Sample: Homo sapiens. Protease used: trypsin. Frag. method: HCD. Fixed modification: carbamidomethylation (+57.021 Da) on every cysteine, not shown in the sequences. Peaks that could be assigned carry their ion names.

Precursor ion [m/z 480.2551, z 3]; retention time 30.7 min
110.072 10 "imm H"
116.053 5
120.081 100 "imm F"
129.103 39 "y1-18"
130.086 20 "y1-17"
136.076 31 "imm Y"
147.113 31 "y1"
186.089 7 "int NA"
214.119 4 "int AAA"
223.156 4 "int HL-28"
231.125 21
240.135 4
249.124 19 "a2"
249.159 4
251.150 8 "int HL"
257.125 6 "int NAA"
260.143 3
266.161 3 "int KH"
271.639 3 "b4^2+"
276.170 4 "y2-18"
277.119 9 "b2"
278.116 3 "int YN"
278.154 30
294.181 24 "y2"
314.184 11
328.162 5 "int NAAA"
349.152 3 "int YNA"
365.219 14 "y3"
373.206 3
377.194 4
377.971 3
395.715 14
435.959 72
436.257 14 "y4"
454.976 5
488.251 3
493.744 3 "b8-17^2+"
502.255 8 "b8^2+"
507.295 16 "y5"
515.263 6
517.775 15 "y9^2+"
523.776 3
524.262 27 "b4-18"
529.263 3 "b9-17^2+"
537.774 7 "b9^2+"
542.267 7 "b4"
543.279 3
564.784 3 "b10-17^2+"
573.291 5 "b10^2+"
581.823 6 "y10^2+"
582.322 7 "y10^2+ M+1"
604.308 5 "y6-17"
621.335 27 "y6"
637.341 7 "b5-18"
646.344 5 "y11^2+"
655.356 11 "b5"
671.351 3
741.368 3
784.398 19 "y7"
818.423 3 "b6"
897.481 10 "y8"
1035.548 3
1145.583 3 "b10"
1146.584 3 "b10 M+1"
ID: FEKHLYNAAAFK
Probability correct: 99%
Alternatives: -
PTMs: none; Molecular formula: C69H99N17O17; Monoisotopic mass: 1437.7405 Da; Error: +2.1 ppm; Explained intensity: 73%; Taxon: Homo sapiens; Neutral mass: 1437.743 Da; Order not fixed by the main ion series: none